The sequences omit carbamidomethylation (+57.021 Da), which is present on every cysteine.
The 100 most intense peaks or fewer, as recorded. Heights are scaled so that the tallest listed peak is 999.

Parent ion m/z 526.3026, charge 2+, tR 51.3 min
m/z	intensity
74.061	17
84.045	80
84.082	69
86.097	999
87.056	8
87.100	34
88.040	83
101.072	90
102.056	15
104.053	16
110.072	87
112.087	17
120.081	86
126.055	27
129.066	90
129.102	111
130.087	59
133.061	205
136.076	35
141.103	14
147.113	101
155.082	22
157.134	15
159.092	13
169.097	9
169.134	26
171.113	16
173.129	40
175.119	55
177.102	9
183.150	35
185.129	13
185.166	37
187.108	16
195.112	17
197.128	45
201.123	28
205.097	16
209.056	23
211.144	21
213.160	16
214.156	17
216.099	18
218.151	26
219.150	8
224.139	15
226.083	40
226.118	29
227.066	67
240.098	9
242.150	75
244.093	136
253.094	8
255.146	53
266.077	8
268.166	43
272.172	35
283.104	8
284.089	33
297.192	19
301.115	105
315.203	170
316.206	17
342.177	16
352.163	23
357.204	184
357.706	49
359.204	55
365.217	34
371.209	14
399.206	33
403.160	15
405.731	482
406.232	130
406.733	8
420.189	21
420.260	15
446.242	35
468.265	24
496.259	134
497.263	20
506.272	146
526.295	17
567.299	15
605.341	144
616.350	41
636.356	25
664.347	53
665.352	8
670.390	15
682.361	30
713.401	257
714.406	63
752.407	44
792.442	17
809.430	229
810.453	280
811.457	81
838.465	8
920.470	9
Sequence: GALPPGLMPAK
Match probability: 99%
Could also be: none
Modified residues: none
Elemental formula: C48H82N12O12S
Precursor mass error: +1.0 ppm
Intensity explained: 62%
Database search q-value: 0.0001
Species: Myxococcus xanthus
Precursor neutral mass: 1050.591 Da
Marked peaks: immonium L/I at 86.097, y8++ at 405.731, y8 at 810.453, y7 at 713.401, y7++ at 357.204, y3 at 315.203, internal-PPGLM at 496.259, y8++ isotope at 406.232, y1-H2O at 129.102, y1 at 147.113, b2 at 129.066, a2 at 101.072, y8 isotope at 811.457, b3 at 242.150, immonium K-NH3 at 84.082, y7 isotope at 714.406, y1-NH3 at 130.087, y7++ isotope at 357.706, internal-PGL at 268.166, y6 at 616.350, internal-LP-CO at 183.150, y4 at 446.242, immonium L/I isotope at 87.100, internal-LPPG at 365.217, internal-PGLM at 399.206, y2-NH3 at 201.123, y2 at 218.151, internal-PG at 155.082, internal-LP at 211.144, internal-PPGLM isotope at 497.263, y3-H2O at 297.192, internal-PP at 195.112, a3 at 214.156, y3 isotope at 316.206, immonium M at 104.053, internal-GL at 171.113, internal-PGLMPA at 567.299, b3-H2O at 224.139, internal-AL-CO at 157.134, internal-PA-CO at 141.103, internal-AL at 185.129, internal-PA at 169.097, y8++ 2nd isotope at 406.733
Probably mixed in: DQGFVFSPR (2+, m/z 526.76): y1 at 175.119, b2 at 244.093, y2 at 272.172, b3 at 301.115, y3 at 359.204, y4 at 506.272, y5 at 605.341, y6 at 752.407, y7 at 809.430

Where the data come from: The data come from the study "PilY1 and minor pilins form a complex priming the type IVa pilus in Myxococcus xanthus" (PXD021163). The sample analysed here came from Myxococcus xanthus DK 1622. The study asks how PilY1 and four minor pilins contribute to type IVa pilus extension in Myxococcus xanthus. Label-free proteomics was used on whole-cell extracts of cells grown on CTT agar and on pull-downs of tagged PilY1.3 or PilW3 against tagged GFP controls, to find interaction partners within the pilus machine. The proteins underwent trypsin digestion. Which instrument? Q Exactive.